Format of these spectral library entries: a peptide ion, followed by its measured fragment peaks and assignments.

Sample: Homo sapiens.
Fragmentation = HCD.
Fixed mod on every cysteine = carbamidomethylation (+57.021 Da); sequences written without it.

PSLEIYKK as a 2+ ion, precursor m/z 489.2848
111.19	7
129.10	100 (y1-18)
129.11	8
130.09	35 (y1-17)
136.08	9 (imm Y)
147.11	45 (y1)
157.10	63 (a2)
167.08	29 (b2-18)
173.13	8 (internal-SL-28)
185.09	51 (b2)
201.12	8 (internal-SL)
215.14	6 (internal-LE-28)
243.13	27 (internal-LE)
257.20	8 (y2-18)
275.21	41 (y2)
280.16	12 (b3-18)
292.16	53 (internal-YK)
298.17	8 (b3)
330.16	20 (internal-SLE)
356.22	20 (internal-LEI)
399.22	7 (a4)
400.98	6
406.20	7 (internal-EIY)
409.21	6 (b4-18)
425.24	6
427.22	44 (b4)
438.27	35 (y3)
443.25	11 (internal-SLEI)
480.78	9 (prec-17^2)
540.30	7 (b5)
551.35	40 (y4)
552.35	7
606.31	10
662.38	8 (y5-18)
680.39	34 (y5)
703.36	11 (b6)
793.48	56 (y6)
862.50	7 (y7-18)
880.51	74 (y7)
890.48	7
Confidence in the match: very strong

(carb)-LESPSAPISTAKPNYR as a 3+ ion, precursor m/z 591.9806
129.10	25 (a1)
136.08	3 (imm Y)
175.12	8 (y1)
183.15	12
200.14	7 (internal-AK)
280.17	3 (internal-PIS-18)
298.18	3 (internal-PIS)
305.65	8
339.19	4 (y5^2)
354.18	4
355.07	3
363.18	27
468.75	4 (y8^2)
532.25	7 (y4-17)
539.26	12
549.28	74 (y4)
557.27	9
574.31	4
600.31	24
611.29	4
628.31	100
677.37	26 (y5)
748.41	25 (y6)
810.45	12
838.44	14 (b8)
849.46	19 (y7)
850.45	3
900.47	9
906.42	3
907.46	3 (b9-18)
925.47	3 (b9)
936.49	34 (y8)
938.49	3
1026.53	3 (b10)
1049.59	4 (y9)
1069.57	7
1097.56	10 (b11)
1146.63	3 (y10)
1550.57	3
1646.80	3
Confidence in the match: strong